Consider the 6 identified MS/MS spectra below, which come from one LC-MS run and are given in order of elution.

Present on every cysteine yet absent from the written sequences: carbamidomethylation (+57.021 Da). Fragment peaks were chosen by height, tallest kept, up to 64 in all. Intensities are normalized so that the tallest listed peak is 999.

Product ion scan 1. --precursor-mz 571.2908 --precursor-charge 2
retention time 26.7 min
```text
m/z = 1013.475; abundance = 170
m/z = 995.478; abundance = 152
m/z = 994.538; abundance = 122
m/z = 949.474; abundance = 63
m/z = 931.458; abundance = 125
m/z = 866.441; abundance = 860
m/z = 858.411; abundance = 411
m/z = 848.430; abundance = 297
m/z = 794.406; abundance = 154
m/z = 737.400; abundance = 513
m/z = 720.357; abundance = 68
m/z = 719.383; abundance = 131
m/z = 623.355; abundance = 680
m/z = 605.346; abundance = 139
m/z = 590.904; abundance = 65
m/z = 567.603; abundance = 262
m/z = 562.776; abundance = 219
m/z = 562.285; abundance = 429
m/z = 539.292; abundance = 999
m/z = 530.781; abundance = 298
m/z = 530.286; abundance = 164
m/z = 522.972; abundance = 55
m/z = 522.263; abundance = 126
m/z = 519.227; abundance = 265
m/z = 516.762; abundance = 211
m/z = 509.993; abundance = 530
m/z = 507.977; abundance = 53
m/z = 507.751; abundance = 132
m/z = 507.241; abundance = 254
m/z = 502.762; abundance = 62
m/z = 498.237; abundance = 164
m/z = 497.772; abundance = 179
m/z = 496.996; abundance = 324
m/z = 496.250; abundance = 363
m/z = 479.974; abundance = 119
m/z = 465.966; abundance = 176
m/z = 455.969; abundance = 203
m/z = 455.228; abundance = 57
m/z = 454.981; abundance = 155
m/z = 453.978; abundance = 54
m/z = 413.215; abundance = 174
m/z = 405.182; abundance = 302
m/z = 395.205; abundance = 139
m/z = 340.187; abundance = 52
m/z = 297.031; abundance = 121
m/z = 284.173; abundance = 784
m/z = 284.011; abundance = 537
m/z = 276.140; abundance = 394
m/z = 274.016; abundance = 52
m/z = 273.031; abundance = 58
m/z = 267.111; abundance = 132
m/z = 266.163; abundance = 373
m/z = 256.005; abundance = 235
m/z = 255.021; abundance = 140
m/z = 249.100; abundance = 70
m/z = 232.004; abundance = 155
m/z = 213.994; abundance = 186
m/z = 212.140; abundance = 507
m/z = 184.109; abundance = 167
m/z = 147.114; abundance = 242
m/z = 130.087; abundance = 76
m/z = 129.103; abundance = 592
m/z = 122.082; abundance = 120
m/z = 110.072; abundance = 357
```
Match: M(+15.99)KENPLEHK
Certainty: confident, 99%
Could also be: none
Ions assigned: 147.114: y1, 284.173: y2, 413.215: y3, 623.355: y5, 737.400: y6, 866.441: y7, 994.538: y8, 497.772: y8(2+), 276.140: b2, 405.182: b3, 519.227: b4, 858.411: b7, 995.478: b8, 498.237: b8(2+), 129.103: y1-H2O, 130.087: y1-NH3, 266.163: y2-H2O, 395.205: y3-H2O, 605.346: y5-H2O, 719.383: y6-H2O, 848.430: y7-H2O, 212.140: b2-CH4SO, 455.228: b4-CH4SO, 794.406: b7-CH4SO, 539.292: precursor-CH4SO(2+), 562.285: precursor-H2O(2+), 562.776: precursor-NH3(2+), 249.100: int. EH-H2O, 267.111: int. EH, 340.187: int. PLE, 110.072: H immonium

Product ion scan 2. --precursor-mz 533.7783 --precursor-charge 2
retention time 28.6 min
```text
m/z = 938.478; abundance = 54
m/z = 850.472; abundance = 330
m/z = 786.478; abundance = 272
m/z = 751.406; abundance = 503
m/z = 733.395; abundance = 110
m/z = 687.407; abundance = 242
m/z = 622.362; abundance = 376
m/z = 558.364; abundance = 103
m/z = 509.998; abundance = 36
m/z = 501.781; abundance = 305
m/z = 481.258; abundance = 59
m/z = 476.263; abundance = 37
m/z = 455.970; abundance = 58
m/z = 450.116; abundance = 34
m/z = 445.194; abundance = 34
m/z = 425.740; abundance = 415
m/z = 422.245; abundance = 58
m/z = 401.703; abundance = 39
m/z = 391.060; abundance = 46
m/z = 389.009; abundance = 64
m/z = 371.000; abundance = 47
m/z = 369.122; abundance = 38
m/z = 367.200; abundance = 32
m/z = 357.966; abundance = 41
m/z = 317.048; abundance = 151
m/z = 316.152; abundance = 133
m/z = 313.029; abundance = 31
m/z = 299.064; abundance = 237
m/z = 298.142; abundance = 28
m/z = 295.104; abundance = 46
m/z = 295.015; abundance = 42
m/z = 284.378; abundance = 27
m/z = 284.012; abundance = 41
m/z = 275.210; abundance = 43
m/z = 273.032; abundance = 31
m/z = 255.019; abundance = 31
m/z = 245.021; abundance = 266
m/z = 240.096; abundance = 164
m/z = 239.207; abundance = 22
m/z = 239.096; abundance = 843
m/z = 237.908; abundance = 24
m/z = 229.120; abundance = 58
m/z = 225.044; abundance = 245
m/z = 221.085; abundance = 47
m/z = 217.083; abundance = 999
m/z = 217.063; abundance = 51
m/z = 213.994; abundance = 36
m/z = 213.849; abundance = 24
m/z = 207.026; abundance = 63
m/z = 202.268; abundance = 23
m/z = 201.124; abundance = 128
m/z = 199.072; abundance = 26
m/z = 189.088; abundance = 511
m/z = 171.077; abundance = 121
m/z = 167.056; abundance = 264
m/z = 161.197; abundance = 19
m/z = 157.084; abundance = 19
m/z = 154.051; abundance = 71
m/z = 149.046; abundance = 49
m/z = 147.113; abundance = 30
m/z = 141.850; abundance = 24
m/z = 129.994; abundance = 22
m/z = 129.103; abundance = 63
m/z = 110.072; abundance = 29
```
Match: SEVESLM(+15.99)KK
Certainty: confident, 99%
Could also be: none
Ions assigned: 147.113: y1, 275.210: y2, 422.245: y3, 622.362: y5, 751.406: y6, 850.472: y7, 425.740: y7(2+), 217.083: b2, 316.152: b3, 445.194: b4, 129.103: y1-H2O, 558.364: y5-CH4SO, 687.407: y6-CH4SO, 733.395: y6-H2O, 367.200: y6-H2O(2+), 786.478: y7-CH4SO, 481.258: y8-H2O(2+), 199.072: b2-H2O, 298.142: b3-H2O, 189.088: a2, 501.781: precursor-CH4SO(2+), 201.124: int. SL, 229.120: int. EV

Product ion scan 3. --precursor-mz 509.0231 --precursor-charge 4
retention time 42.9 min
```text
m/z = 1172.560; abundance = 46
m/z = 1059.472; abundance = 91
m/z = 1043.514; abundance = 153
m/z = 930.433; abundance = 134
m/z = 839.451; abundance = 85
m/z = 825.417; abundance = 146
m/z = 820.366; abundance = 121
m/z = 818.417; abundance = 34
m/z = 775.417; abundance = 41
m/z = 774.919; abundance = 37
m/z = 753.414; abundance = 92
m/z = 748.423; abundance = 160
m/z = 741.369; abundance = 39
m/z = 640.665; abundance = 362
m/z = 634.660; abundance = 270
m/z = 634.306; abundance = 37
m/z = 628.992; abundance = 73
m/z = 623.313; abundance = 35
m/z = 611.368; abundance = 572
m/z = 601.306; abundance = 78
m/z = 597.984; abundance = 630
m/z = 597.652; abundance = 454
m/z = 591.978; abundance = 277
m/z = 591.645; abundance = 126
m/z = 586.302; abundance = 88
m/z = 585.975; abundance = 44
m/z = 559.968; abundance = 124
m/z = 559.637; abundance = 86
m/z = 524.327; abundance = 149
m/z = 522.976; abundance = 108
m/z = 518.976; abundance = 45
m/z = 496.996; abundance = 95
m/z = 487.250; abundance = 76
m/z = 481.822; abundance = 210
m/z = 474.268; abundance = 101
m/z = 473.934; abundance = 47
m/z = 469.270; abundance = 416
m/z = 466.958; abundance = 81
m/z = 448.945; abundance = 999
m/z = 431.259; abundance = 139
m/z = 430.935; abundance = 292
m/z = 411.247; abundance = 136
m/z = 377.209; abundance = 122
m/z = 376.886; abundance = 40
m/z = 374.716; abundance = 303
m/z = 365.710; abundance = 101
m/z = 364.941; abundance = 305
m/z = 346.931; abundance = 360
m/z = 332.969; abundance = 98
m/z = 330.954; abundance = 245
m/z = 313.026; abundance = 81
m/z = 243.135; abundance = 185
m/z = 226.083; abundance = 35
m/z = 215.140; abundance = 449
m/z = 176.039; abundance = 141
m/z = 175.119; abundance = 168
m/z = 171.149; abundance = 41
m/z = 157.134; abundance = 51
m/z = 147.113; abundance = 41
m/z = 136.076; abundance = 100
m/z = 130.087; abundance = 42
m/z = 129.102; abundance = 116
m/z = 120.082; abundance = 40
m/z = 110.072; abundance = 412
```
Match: LENQESRVSEIHSLVHR
Certainty: confident, 99%
Could also be: none
Ions assigned: 175.119: y1, 411.247: y3, 524.327: y4, 611.368: y5, 748.423: y6, 374.716: y6(2+), 431.259: y7(2+), 473.934: y12(3+), 774.919: y13(2+), 559.637: y14(3+), 597.652: y15(3+), 640.665: y16(3+), 243.135: b2, 1043.514: b9, 1172.560: b10, 365.710: y6-H2O(2+), 215.140: a2, 110.072: H immonium, 559.968: y14(3+)+i, 597.984: y15(3+)+i, 775.417: y13(2+)+i

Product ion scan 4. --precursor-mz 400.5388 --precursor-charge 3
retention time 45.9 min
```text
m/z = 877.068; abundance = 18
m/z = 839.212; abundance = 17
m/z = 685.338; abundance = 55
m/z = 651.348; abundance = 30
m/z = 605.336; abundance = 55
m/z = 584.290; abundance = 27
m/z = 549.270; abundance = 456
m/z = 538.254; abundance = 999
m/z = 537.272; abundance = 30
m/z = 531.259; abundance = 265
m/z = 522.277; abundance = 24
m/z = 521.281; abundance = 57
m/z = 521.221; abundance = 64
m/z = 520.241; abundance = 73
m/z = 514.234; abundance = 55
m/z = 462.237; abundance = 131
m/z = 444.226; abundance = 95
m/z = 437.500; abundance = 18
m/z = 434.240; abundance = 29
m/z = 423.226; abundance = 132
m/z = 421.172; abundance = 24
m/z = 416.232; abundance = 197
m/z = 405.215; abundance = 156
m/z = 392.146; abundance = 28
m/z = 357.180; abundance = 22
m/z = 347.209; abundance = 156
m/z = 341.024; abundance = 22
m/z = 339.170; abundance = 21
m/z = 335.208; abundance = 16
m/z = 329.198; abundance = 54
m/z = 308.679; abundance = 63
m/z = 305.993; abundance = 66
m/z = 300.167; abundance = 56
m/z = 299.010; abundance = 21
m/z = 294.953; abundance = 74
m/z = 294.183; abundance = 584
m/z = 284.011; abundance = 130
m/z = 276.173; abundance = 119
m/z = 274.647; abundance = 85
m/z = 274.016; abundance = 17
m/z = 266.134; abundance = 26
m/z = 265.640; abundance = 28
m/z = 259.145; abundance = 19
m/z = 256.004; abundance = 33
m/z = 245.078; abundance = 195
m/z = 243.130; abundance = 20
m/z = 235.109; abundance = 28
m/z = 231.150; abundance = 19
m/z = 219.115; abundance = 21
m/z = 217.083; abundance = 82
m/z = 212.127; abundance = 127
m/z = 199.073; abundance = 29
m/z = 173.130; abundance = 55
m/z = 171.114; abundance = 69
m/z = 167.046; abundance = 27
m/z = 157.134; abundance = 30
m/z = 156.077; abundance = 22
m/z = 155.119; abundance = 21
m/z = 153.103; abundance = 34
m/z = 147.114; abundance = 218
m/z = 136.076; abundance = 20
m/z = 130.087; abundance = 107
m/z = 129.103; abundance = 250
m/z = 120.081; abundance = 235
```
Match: KFADSLN(+0.98)EFK
Certainty: confident, 99%
Could also be: none
Ions assigned: 147.114: y1, 294.183: y2, 423.226: y3, 538.254: y4, 276.173: b2, 347.209: b3, 462.237: b4, 549.270: b5, 129.103: y1-H2O, 130.087: y1-NH3, 405.215: y3-H2O, 520.241: y4-H2O, 259.145: b2-NH3, 329.198: b3-H2O, 444.226: b4-H2O, 531.259: b5-H2O, 266.134: b5-H2O(2+), 434.240: a4, 217.083: int. N(+0.98)E-CO, 219.115: int. FA, 245.078: int. N(+0.98)E, 392.146: int. N(+0.98)EF, 421.172: int. FADS, 120.081: F immonium

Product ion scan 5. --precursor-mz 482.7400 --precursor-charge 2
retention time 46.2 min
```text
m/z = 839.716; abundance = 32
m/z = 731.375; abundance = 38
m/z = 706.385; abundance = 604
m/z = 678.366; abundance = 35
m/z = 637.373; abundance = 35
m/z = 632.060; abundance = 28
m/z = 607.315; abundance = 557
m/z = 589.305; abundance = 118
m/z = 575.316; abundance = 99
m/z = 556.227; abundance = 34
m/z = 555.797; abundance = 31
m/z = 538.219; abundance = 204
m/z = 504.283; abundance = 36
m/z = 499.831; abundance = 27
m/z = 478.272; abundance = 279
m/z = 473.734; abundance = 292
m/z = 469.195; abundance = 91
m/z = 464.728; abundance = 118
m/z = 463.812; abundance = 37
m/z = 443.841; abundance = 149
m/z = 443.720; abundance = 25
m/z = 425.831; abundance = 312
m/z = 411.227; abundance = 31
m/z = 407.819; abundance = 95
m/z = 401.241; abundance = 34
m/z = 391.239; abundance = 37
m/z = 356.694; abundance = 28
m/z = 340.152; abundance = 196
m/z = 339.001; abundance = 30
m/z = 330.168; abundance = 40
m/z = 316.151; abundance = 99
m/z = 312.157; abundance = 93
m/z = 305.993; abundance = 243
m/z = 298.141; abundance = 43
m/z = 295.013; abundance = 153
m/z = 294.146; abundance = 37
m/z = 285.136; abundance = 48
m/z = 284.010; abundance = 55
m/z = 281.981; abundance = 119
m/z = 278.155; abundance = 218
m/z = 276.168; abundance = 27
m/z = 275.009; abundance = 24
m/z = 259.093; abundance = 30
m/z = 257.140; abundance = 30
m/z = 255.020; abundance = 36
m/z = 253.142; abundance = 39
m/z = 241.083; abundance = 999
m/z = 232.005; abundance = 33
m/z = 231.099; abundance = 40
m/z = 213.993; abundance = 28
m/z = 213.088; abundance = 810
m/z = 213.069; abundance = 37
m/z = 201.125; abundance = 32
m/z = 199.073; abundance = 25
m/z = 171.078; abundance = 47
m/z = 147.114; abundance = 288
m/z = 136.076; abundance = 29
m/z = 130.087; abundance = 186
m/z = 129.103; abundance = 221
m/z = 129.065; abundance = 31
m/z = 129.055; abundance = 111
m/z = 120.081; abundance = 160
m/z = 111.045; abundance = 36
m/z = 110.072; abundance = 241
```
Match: (+42.01)-SEVESLMK
Certainty: confident, 99%
Could also be: none
Ions assigned: 147.114: y1, 278.155: y2, 391.239: y3, 478.272: y4, 607.315: y5, 706.385: y6, 259.093: b2, 129.103: y1-H2O, 130.087: y1-NH3, 589.305: y5-H2O, 241.083: b2-H2O, 340.152: b3-H2O, 469.195: b4-H2O, 556.227: b5-H2O, 231.099: a2, 330.168: a3, 473.734: precursor-H2O(2+), 201.125: int. SL, 298.141: int. VES-H2O, 316.151: int. VES

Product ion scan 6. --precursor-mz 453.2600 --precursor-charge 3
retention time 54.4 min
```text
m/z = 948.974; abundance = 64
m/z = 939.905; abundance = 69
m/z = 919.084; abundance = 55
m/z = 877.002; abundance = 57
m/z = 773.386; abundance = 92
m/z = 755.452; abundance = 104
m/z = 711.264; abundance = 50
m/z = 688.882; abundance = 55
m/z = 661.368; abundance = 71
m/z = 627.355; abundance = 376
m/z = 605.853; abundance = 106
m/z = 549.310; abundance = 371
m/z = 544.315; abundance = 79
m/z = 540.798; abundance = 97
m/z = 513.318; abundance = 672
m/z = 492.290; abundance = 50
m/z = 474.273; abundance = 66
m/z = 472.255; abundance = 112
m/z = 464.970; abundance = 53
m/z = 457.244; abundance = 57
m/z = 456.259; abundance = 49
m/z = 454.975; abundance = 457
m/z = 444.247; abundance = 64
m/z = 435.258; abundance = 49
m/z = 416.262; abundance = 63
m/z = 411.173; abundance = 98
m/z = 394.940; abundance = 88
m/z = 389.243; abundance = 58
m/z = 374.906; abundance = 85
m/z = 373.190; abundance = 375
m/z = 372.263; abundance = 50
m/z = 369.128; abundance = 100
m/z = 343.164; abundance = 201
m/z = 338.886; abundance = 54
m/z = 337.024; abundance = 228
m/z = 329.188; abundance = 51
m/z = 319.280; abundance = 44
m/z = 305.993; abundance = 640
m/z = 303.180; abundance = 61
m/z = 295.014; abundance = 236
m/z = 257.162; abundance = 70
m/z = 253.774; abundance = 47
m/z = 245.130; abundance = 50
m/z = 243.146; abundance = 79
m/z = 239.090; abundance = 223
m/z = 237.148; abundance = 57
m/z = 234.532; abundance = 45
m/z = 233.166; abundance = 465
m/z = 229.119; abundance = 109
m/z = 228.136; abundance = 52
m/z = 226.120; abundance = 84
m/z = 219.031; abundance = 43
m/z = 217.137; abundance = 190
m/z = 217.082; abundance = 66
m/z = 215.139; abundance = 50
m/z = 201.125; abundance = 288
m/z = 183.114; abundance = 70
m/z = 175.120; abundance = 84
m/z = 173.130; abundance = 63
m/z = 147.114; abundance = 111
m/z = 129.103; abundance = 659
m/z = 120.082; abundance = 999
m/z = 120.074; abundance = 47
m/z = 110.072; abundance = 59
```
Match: FLDLNKNPLQR
Certainty: confident, 99%
Could also be: none
Ions assigned: 175.120: y1, 303.180: y2, 416.262: y3, 513.318: y4, 257.162: y4(2+), 627.355: y5, 755.452: y6, 435.258: y7(2+), 549.310: y9(2+), 605.853: y10(2+), 540.798: y9-NH3(2+), 233.166: a2, 343.164: int. DLN, 120.082: F immonium

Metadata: Taxonomy: Homo sapiens. The protease used was trypsin. Precursors were fragmented using HCD.